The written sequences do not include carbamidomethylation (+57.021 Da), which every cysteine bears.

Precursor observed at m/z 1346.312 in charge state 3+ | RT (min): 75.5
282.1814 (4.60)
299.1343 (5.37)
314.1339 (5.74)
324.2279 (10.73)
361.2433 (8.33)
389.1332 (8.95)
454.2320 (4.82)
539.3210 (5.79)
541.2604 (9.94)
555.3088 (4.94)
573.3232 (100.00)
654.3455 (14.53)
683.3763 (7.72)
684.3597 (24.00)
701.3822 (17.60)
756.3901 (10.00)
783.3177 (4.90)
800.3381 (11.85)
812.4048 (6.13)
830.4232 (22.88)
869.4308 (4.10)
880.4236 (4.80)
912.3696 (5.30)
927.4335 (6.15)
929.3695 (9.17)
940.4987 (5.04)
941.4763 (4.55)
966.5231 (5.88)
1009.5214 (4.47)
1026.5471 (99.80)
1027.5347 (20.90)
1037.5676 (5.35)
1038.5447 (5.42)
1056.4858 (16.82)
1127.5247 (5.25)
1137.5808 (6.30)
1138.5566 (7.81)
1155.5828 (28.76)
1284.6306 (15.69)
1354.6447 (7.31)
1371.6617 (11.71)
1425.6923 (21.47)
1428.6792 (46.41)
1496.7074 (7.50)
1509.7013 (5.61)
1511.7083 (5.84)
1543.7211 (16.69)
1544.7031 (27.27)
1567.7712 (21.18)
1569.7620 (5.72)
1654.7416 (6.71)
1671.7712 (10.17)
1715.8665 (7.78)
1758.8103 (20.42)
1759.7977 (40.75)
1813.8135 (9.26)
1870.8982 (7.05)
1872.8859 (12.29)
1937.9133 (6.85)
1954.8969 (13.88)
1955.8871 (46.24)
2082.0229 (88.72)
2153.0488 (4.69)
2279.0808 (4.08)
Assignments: 573.3232 = y5+ | 1026.5471 = y9+ | 2082.0229 = y19+ | 1428.6792 = y13+ | 1955.8871 = b19+ | 1155.5828 = y10+ | 684.3597 = y6-NH3+ | 830.4232 = y7+ | 1425.6923 = b14+ | 1758.8103 = y16+ | 701.3822 = y6+ | 1543.7211 = y14+ | 1284.6306 = y11+ | 654.3455 = int. PILSQD | 800.3381 = b8+ | 1371.6617 = y12+ | 324.2279 = int. PIL | 1671.7712 = y15+ | 541.2604 = int. PSNLE | 1813.8135 = b17+ | 929.3695 = b9+ | 389.1332 = b4+ | 361.2433 = y3+ | 1138.5566 = y10-NH3+ | 683.3763 = y6-H2O+ | 1354.6447 = b13+ | 1937.9133 = b19-H2O+ | 1654.7416 = y15-NH3+ | 1137.5808 = y10-H2O+ | 927.4335 = y17-H2O++ | 812.4048 = y7-H2O+ | 539.3210 = int. PILSQ | 314.1339 = int. EPS | 299.1343 = int. PSN | 912.3696 = b9-NH3+ | 555.3088 = y5-H2O+ | 783.3177 = b8-NH3+ | 454.2320 = int. PVEQ | 2153.0488 = y20+ | 282.1814 = int. PIA | 1009.5214 = y9-NH3+ | 2279.0808 = b22+
Likeliest peptide: DSGEPSNLESKPIASWDAAPILSQDGSEEPVEQPDTIK
Posterior probability: 0.99
Other candidates: nothing close
Elemental formula: C173H270N44O67 | Theoretical neutral mass: 4035.9073 Da | From protein: Elongator complex protein 1 (SMACR_06237, A0A8S8ZUJ7) | Protein positions: 54-91 | Taxon: Sordaria macrospora | Neutral mass: 4035.914 Da | Order taken from the database: D1-E4, P5-L8, S10-I13, S15-D17, P20-L22, P30-V31, P34-D35, T36-K38

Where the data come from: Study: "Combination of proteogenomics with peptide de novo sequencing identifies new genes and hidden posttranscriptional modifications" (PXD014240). Taxon: Sordaria macrospora. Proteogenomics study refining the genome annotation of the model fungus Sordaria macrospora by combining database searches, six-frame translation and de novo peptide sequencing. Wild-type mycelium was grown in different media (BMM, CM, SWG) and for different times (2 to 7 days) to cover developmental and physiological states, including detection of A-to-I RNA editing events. Recorded for this sample: strain: R19027 (wild type); genotype: wild type; genome: PRJNA391581; material: mycelium; time: 7 days; medium: BMM liquid medium; method: trypsin digestion, pH 8. Proteins were proteolysed with trypsin.